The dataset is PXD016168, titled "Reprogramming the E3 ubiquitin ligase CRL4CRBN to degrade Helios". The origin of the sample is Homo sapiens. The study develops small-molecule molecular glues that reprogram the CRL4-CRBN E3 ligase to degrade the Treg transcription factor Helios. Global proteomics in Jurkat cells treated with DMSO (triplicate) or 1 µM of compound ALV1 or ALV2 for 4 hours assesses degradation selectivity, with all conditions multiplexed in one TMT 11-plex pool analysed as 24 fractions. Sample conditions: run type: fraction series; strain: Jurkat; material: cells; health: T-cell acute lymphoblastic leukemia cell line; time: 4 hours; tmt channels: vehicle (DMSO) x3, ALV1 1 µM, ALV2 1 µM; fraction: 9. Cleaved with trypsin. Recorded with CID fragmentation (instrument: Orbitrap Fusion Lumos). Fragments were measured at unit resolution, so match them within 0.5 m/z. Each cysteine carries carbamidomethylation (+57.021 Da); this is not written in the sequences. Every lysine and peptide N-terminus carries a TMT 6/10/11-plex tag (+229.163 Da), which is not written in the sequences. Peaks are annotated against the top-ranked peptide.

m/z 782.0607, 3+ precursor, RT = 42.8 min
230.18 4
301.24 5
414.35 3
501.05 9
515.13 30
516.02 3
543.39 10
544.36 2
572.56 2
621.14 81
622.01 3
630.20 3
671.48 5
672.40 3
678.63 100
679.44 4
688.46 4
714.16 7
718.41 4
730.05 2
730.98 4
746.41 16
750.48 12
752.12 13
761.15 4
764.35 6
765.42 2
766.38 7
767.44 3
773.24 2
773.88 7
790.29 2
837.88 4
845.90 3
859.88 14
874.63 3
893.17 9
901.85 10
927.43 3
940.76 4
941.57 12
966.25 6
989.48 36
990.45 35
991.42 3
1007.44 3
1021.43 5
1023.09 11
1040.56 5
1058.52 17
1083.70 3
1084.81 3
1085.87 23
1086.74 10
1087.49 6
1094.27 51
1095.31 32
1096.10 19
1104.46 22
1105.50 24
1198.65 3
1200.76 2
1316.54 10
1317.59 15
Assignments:
mz,ion
790.29,y5
989.48,y7 +AQ
1104.46,y8 +D
1316.54,y10 +PD
901.85,y12++ +QK
966.25,y13++ +E
301.24,b1 +A
414.35,b2 +L
543.39,b3 +E
671.48,b4 +Q
515.13,b5++ +K
621.14,b7++ +PD
678.63,b8++ +D
714.16,b9++ +A
859.88,b11++ +QY
1085.87,b14++ +YCQ[Deamidated]
773.24,y5-NH3
1087.49,y8-NH3
544.36,b3 M+1
Candidate sequences:
#1 ALEQKPDDAQYYCQ[Deamidated]R (confidence 0.60)
#2 ALEQKPDDAQ[Deamidated]YYCQR (confidence 0.20)
Too few site-determining ions to place the modification firmly.